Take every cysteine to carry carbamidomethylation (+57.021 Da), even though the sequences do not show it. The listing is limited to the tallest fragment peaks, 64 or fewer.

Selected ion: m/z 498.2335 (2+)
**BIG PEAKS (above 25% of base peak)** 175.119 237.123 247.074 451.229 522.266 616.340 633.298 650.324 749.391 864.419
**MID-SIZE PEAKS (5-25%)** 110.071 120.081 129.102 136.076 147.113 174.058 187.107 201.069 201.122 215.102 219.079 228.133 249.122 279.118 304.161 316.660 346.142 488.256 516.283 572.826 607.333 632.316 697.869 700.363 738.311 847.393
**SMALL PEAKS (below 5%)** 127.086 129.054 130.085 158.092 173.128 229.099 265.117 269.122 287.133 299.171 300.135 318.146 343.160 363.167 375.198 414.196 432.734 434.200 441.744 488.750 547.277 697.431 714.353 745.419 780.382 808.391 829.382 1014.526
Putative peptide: MDVQAFER
Estimated probability: 0.99
PTMs: none | Elemental formula: C42H66N12O14S | Theoretical neutral mass: 994.4542 Da | Share of listed intensity explained: 69% | Order taken from the database: none
Annotation:
y5: 650.324
y4: 522.266
b2: 247.074
y7: 864.419
y6: 749.391
y1: 175.119
y5-NH3: 633.298
y3: 451.229
a2: 219.079
b3: 346.142
imm. F: 120.081
int(VQ): 228.133
y5-H2O: 632.316
y7-NH3: 847.393
y5-H2O^2: 316.660
y2: 304.161
int(DV-CO): 187.107
int(DV): 215.102
y1-NH3: 158.092
y2-NH3: 287.133
int(DVQ): 343.160
int(VQA): 299.171
a3: 318.146
y3-NH3: 434.200
int(DVQA): 414.196
y6^2: 375.198

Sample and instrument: Material from Homo sapiens was analysed. Fragment ions were generated by HCD.